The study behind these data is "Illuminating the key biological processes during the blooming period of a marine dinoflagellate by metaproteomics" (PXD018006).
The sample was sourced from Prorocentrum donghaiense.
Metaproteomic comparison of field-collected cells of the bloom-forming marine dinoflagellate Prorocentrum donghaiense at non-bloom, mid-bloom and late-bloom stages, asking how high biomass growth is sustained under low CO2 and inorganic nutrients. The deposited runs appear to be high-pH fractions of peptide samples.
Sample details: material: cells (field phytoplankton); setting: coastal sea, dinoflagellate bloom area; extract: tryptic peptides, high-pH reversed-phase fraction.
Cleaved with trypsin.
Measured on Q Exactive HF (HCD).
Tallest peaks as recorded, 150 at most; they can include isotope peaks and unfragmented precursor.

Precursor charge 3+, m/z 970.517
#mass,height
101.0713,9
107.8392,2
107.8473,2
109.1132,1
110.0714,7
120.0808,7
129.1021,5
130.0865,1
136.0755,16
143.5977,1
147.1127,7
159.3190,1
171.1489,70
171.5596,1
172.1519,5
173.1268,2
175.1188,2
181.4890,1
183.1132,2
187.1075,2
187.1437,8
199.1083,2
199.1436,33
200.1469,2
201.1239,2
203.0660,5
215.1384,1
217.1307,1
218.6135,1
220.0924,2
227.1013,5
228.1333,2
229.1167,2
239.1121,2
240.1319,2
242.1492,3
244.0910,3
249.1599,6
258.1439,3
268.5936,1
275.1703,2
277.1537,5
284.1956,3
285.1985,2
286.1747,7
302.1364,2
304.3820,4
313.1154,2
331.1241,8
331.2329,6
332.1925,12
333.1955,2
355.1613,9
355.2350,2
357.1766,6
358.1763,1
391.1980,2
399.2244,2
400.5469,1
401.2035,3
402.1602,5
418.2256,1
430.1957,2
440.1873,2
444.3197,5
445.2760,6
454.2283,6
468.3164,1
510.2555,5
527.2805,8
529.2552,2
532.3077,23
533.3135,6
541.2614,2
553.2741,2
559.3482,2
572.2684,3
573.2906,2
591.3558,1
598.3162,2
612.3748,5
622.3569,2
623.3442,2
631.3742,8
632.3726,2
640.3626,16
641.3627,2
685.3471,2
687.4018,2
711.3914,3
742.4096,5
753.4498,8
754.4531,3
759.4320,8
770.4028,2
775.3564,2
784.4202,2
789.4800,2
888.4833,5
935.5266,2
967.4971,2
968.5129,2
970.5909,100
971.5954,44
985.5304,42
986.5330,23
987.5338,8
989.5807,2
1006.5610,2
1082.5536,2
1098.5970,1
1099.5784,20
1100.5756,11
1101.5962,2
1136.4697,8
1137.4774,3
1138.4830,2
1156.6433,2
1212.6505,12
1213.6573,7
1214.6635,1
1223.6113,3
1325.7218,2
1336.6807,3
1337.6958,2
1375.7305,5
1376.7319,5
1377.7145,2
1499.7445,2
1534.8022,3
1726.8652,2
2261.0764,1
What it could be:
1. VVSDQAGLLVHTSNLYLNPEQVSLGQK - near certain, 99%
Monoisotopic mass: 2908.5294 Da; Share of listed intensity explained: 60%; Bonds covered: 17 of 26; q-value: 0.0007; Source protein: Acetylornithine transaminase (PCOR1329_LOCUS79499, A0ABN9XTD4); Protein positions: 164-190; Precursor neutral mass: 2908.529 Da; Stretches of unproven order: A6-L8, L9-L15
Peak annotations:
- y1, 147.1127
- y2, 275.1703
- y3, 332.1925
- y4, 445.2760
- y5, 532.3077
- y6, 631.3742
- y7, 759.4320
- y8, 888.4833
- y9, 985.5304
- y10, 1099.5784
- y11, 1212.6505
- y12, 1375.7305
- b2, 199.1436
- b3, 286.1747
- b4, 401.2035
- b5, 529.2552
- b8, 770.4028
- b15, 1534.8022
- y1-H2O, 129.1021
- y1-NH3, 130.0865
- y2-NH3, 258.1439
- y7-NH3, 742.4096
- y9-NH3, 968.5129
- y10-NH3, 1082.5536
- y11-NH3 2+, 598.3162
- b11-H2O, 1101.5962
- a2, 171.1489
- SL-CO internal, 173.1268
- SL-H2O internal, 183.1132
- VS internal, 187.1075
- PE-CO internal, 199.1083
- SL internal, 201.1239
- SD internal, 203.0660
- PE internal, 227.1013
- NL internal, 228.1333
- HT internal, 239.1121
- AGL internal, 242.1492
- DQ internal, 244.0910
- LY-CO internal, 249.1599
- LY internal, 277.1537
- GLL internal, 284.1956
- VSD internal, 302.1364
- SDQ-H2O internal, 313.1154
- SDQ internal, 331.1241
- PEQ internal, 355.1613
- AGLL internal, 355.2350
- EQV internal, 357.1766
- NLY internal, 391.1980
- SDQA internal, 402.1602
- VSDQ internal, 430.1957
- HTSN internal, 440.1873
- LNPE internal, 454.2283
- PEQVS internal, 541.2614
- immonium Q, 101.0713
- immonium H, 110.0714
- immonium Y, 136.0755
- a2 isotope, 172.1519
- b2 isotope, 200.1469
- y3 isotope, 333.1955
- EQV internal isotope, 358.1763
- y5 isotope, 533.3135
- y6 isotope, 632.3726
- y9 isotope, 986.5330
- y9 2nd isotope, 987.5338
- y10 isotope, 1100.5756
- y11 isotope, 1213.6573
- y11 2nd isotope, 1214.6635
- y12 isotope, 1376.7319